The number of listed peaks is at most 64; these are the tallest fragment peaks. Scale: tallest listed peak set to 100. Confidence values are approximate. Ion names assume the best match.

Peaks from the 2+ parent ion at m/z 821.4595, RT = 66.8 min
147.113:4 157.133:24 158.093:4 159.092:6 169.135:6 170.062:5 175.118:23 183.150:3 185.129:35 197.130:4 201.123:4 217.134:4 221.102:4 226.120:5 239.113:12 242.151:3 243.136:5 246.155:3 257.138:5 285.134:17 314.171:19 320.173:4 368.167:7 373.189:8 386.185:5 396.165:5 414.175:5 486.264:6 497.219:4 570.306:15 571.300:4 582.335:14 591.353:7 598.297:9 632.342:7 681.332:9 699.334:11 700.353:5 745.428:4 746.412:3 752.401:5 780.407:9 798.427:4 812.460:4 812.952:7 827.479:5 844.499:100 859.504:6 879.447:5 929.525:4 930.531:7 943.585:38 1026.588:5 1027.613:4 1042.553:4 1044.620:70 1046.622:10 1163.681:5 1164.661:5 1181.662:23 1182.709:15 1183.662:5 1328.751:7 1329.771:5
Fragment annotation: 175.12 = y1 +R, 246.16 = y2 +A, 844.50 = y7, 943.59 = y8 +V, 1044.62 = y9 +T, 1181.66 = y10 +H, 591.35 = y10²⁺, 1328.75 = y11 +F, 185.13 = b2 +AL, 314.17 = b3 +E, 598.30 = b5 +FH, 699.33 = b6 +T, 798.43 = b7 +V, 1042.55 = b9 +PF, 158.09 = y1-NH3, 827.48 = y7-NH3, 1027.61 = y9-NH3, 1163.68 = y10-H2O, 1164.66 = y10-NH3, 582.34 = y10-H2O²⁺, 681.33 = b6-H2O, 780.41 = b7-H2O, 157.13 = a2, 570.31 = a5, 812.46 = precursor-H2O²⁺, 812.95 = precursor-NH3²⁺, 169.14 = int(VP-CO), 197.13 = int(VP), 201.12 = int(TV), 221.10 = int(HT-H2O), 239.11 = int(HT), 242.15 = int(QL), 257.14 = int(FH-CO), 285.13 = int(FH), 373.19 = int(PFQ), 386.19 = int(FHT), 396.17 = int(EFH-H2O), 414.18 = int(EFH)
Candidates:
* ALEFHTVPFQLLAR (confidence 99%)
Molecular formula: C78H120N20O19 | Calculated monoisotopic mass: 1640.9039 Da | Precursor mass error: +0.4 ppm | Bonds covered: 9 of 13 | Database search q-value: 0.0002 | Protein: Galectin-3-binding protein (LGALS3BP, Q08380) | Residues: 380-393 | Taxon: Homo sapiens | Neutral mass: 1640.904 Da | Residues whose order the peaks leave open: A1-L2, P8-F9, Q10-L12

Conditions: Sample organism: Homo sapiens. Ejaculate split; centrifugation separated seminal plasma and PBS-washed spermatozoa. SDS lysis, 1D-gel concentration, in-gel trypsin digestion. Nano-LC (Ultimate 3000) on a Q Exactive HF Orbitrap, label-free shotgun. Digestion: trypsin. The data come from Q Exactive HF.